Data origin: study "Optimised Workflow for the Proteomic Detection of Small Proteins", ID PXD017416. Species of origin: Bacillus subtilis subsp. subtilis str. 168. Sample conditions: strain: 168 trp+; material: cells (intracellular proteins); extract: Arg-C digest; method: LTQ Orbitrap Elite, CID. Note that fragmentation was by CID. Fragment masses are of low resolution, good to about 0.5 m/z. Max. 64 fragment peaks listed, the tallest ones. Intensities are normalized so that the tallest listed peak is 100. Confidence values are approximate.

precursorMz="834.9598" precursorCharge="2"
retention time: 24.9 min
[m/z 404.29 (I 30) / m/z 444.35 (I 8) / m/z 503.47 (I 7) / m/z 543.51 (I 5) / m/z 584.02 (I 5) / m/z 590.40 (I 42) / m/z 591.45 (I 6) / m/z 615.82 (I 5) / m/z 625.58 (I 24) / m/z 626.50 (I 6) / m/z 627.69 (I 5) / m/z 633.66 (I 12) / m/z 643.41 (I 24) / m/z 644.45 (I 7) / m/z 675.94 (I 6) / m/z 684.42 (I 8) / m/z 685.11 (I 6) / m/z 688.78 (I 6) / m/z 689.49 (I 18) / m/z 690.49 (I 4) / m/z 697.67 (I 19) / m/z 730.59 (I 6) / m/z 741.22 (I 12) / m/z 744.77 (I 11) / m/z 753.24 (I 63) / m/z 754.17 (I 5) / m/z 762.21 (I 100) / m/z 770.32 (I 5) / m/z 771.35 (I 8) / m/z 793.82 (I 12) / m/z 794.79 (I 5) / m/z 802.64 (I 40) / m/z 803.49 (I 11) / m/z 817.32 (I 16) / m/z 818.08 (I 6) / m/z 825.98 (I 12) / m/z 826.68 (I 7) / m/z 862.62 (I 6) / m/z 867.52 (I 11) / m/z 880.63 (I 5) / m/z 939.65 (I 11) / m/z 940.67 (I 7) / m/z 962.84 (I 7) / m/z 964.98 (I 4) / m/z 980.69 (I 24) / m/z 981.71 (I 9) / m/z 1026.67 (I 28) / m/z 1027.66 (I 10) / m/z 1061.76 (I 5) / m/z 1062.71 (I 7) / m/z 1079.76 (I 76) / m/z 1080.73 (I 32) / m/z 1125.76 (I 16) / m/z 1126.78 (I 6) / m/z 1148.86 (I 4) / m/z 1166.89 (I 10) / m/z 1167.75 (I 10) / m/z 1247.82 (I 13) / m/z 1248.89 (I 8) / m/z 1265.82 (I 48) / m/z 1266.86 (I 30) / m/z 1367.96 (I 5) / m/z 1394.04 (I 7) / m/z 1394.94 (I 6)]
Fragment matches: [(404.29, "y3"), (503.47, "y4"), (590.40, "y5"), (591.45, "y5 isotope"), (625.58, "b6-18"), (633.66, "b12^2+"), (643.41, "b6"), (644.45, "b6 isotope"), (684.42, "y12^2+"), (689.49, "y6"), (690.49, "y6 isotope"), (697.67, "b13^2+"), (730.59, "b7"), (741.22, "y13^2+"), (762.21, "b14^2+"), (802.64, "y7"), (803.49, "y7 isotope"), (825.98, "parent-18^2+"), (867.52, "b8"), (939.65, "y8"), (940.67, "y8 isotope"), (980.69, "b9"), (981.71, "b9 isotope"), (1026.67, "y9"), (1027.66, "y9 isotope"), (1061.76, "b10-18"), (1062.71, "b10-17"), (1079.76, "b10"), (1080.73, "b10 isotope"), (1125.76, "y10"), (1126.78, "y10 isotope"), (1148.86, "b11-18"), (1247.82, "b12-18"), (1248.89, "b12-18 isotope"), (1265.82, "b12"), (1266.86, "b12 isotope"), (1367.96, "y12"), (1394.04, "b13"), (1394.94, "b13 isotope")]
Likeliest peptide: GMINKVSHLVSVKEQ
Probability: 99%
Modifications: none
Monoisotopic mass: 1667.9029 Da
Cleavages seen: 12 of 14
Taxon: Bacillus subtilis